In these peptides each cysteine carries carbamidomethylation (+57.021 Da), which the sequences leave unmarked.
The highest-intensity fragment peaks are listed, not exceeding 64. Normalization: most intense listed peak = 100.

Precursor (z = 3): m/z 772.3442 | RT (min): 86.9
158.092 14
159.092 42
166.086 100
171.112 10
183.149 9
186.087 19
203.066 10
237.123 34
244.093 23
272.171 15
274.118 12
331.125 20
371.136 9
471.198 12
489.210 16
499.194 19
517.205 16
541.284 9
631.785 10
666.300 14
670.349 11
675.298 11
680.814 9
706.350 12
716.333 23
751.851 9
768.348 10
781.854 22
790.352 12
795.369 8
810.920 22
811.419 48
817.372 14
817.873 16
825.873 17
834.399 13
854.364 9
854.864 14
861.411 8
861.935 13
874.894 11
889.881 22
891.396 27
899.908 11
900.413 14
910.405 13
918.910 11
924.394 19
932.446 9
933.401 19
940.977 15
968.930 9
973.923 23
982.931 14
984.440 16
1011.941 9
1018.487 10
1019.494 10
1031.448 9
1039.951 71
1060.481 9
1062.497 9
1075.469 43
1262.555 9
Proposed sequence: GADSWMAVESHAAEHQASVNAF [90%]
Chemical formula: C99H143N29O34S; Monoisotopic mass: 2314.0073 Da; Precursor error: +1.5 ppm; Intensity explained: 60%; Backbone bonds with an ion: 10 of 21; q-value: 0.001; Organism: Arabidopsis thaliana; Residues the ladder does not order: G1-D3, A7-Q16
Assigned peaks: internal-NA-CO = 158.092 | imm. W = 159.092 | y1+ = 166.086 | internal-AV = 171.112 | internal-NA = 186.087 | internal-DS = 203.066 | y2+ = 237.123 | b3+ = 244.093 | internal-SW = 274.118 | b4+ = 331.125 | a5+ = 489.210 | b5-H2O+ = 499.194 | b5+ = 517.205 | y15-NH3++ = 790.352 | y16-NH3++ = 825.873 | y16++ = 834.399 | b16++ = 854.364 | b16++ iso1 = 854.864 | b17++ = 889.881 | y17-NH3++ = 891.396 | y17++ = 899.908 | y17++ iso1 = 900.413 | b18-H2O++ = 924.394 | b18++ = 933.401 | b19-H2O++ = 973.923 | b19++ = 982.931 | b20-NH3++ = 1031.448 | b20++ = 1039.951 | b21++ = 1075.469

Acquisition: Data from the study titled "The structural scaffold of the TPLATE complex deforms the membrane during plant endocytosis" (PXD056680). The sample derives from Arabidopsis thaliana. Peptides were generated by digestion with trypsin.